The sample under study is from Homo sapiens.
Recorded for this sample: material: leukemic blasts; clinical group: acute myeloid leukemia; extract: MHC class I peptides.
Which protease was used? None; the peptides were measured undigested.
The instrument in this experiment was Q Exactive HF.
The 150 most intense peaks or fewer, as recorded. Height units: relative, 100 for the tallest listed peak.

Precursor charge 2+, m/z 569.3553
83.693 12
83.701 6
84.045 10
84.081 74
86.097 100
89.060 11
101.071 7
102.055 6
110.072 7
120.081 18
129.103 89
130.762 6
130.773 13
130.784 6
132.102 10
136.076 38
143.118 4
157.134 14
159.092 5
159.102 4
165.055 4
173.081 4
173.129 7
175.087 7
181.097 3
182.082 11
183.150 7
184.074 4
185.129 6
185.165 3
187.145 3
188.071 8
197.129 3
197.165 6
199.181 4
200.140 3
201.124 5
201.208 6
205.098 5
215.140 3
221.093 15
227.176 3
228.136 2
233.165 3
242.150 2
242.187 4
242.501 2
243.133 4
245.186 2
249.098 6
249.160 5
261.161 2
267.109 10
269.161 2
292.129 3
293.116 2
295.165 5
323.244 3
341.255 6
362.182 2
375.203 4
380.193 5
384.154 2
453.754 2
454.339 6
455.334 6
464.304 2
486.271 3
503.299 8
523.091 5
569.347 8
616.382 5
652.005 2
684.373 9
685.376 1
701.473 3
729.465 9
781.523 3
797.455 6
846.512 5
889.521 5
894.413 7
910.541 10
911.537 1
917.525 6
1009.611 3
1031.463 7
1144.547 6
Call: KVILKNFLY, near certain
Modified residues: none
Formula: C57H92N12O12
Precursor mass error: +0.2 ppm
Cleavages seen: 6 of 8
Taxon: Homo sapiens
Precursor neutral mass: 1136.696 Da
Peak labels: 84.081 -> imm K-NH3; 86.097 -> imm L/I; 120.081 -> imm F; 136.076 -> imm Y; 182.082 -> y1; 295.165 -> y2; 323.244 -> b3-H2O; 341.255 -> b3; 375.203 -> int(NFL); 454.339 -> b4; 503.299 -> int(LKNF); 684.373 -> y5; 685.376 -> y5 iso1; 797.455 -> y6; 910.541 -> y7; 911.537 -> y7 iso1; 1009.611 -> y8